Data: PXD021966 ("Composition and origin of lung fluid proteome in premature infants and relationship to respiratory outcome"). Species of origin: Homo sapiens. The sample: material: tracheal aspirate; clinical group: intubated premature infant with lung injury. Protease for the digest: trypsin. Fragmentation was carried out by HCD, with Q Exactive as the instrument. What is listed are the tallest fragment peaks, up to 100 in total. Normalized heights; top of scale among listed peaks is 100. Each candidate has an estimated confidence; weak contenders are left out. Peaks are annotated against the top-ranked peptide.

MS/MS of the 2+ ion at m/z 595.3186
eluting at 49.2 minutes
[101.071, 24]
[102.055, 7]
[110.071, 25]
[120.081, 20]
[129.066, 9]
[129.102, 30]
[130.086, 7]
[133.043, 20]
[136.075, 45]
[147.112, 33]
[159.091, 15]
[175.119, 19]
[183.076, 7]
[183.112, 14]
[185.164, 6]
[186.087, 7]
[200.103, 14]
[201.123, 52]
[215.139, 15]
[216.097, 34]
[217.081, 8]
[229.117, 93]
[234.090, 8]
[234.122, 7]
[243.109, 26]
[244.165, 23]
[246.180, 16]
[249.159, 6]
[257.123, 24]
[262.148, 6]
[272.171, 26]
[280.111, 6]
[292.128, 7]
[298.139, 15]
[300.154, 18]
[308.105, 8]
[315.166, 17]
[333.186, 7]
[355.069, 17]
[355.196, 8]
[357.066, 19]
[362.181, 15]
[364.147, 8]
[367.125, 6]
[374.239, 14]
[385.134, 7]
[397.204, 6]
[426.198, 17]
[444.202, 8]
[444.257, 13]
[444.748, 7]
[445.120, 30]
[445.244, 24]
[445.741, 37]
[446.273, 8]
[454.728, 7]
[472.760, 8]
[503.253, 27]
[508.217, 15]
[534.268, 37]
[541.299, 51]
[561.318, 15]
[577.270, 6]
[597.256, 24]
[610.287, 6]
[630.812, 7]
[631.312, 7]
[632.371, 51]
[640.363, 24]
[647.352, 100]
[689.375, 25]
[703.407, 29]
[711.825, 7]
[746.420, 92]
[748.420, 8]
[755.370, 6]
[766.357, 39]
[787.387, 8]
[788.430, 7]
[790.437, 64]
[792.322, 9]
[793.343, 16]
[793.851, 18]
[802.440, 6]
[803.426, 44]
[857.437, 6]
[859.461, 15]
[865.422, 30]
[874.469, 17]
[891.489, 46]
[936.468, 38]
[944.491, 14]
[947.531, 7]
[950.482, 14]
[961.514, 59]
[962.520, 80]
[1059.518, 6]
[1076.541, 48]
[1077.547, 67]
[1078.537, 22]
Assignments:
* 101.071 = imm Q
* 129.102 = y1-H2O
* 130.086 = y1-NH3
* 133.043 = imm C(cam)
* 147.112 = y1
* 201.123 = a2
* 229.117 = b2
* 246.180 = y2
* 298.139 = b3-H2O
* 315.166 = int SQV
* 374.239 = y4
* 426.198 = b4-H2O
* 444.202 = b4
* 534.268 = y5
* 647.352 = y6
* 746.420 = y7
* 874.469 = y8
* 944.491 = y9-NH3
* 961.514 = y9
* 1059.518 = y10-NH3
* 1076.541 = y10
Rank 1: IDSQVLC[+57.0215]GAVK
Estimated confidence: 0.99
Competing matches: none in contention
PTMs: carbamidomethylation on C7; Elemental formula: C50H88N14O17S; Theoretical neutral mass: 1188.6173 Da; Backbone bonds with an ion: 9 of 10; Protein match: Complement C3 (C3, P01024); Residues: 1095-1105; Species: Homo sapiens; Observed mass: 1188.623 Da; Cleavage: one end was not made by the enzyme; Residues whose order the peaks leave open: G8-A9